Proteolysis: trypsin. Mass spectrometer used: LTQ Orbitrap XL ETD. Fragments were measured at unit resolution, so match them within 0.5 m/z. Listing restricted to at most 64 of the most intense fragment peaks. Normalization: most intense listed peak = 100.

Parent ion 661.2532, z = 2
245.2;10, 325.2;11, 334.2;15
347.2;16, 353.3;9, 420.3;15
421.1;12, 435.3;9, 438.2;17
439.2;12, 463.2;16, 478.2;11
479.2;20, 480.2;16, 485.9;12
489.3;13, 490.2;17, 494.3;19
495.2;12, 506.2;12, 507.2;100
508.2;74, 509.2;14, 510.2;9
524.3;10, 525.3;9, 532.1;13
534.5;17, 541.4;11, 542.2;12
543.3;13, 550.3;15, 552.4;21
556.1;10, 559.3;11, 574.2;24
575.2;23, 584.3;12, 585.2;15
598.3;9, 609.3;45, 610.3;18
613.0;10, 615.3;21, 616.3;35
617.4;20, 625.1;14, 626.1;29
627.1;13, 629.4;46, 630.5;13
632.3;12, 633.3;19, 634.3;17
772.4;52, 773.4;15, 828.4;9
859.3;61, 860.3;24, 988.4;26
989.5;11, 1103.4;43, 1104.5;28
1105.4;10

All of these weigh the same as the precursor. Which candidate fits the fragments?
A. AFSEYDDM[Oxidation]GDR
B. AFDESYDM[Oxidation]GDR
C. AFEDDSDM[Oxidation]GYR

Choose B, AFDESYDM[Oxidation]GDR. How many b and y ions match? 10 for A, 13 for B and 6 for C.

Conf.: firm
Ion assignments: 334.2 -> b3+ | 347.2 -> y3+ | 435.3 -> a4+ | 463.2 -> b4+ | 494.3 -> y4+ | 550.3 -> b5+ | 552.4 -> y9++ | 609.3 -> y5+ | 610.3 -> y5+ iso1 | 772.4 -> y6+ | 773.4 -> y6+ iso1 | 828.4 -> b7+ | 859.3 -> y7+ | 860.3 -> y7+ iso1 | 988.4 -> y8+ | 989.5 -> y8+ iso1 | 1103.4 -> y9+ | 1104.5 -> y9+ iso1